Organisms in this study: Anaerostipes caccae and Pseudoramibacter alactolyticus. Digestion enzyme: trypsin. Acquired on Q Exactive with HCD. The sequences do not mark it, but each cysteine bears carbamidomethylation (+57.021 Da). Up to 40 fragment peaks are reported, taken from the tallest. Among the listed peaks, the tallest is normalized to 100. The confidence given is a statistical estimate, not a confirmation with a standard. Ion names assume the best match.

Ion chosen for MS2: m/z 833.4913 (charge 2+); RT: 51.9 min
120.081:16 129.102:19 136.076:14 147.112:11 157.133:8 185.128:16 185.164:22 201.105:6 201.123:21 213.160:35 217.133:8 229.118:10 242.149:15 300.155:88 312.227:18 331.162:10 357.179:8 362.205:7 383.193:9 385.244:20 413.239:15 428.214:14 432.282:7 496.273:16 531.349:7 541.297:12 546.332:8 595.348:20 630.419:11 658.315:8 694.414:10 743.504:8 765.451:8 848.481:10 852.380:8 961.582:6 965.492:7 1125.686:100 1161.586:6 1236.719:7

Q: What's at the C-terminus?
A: Lysine [K].

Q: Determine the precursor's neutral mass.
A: 1664.968 Da, from (m/z − 1.00728) × 2.

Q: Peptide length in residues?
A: Its length is 16 residues.

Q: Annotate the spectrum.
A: y1 +K 147.112 | y4 +ATI 432.282 | y5 +V 531.349 | y6 +V 630.419 | y7 +I 743.504 | y11 1125.686 | b2 +LA 185.128 | b3 +D 300.155 | b4 +L 413.239 | b5 +Q 541.297 | y1-H2O 129.102 | y12-NH3 1236.719 | a2 157.133 | a4 385.244 | int(VI-CO) 185.164 | int(DL-CO) 201.123 | int(VI) 213.160 | int(DL) 229.118 | int(LQ) 242.149 | int(VIV) 312.227 | int(DLQ) 357.179 | int(PDAV) 383.193 | int(ADLQ) 428.214 | int(PDAVI) 496.273 | int(PDAVIV) 595.348

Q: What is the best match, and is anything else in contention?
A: LADLQPDAVIVVATIK (prob. 99%)

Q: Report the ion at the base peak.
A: Ion y11 is the peak at m/z 1125.686: the last 11 residues (PDAVIVVATIK), charge 1+.

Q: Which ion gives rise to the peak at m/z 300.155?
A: m/z 300.155: b3, the first 3 residues (LAD), charge 1+.

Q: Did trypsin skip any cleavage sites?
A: No missed cleavages.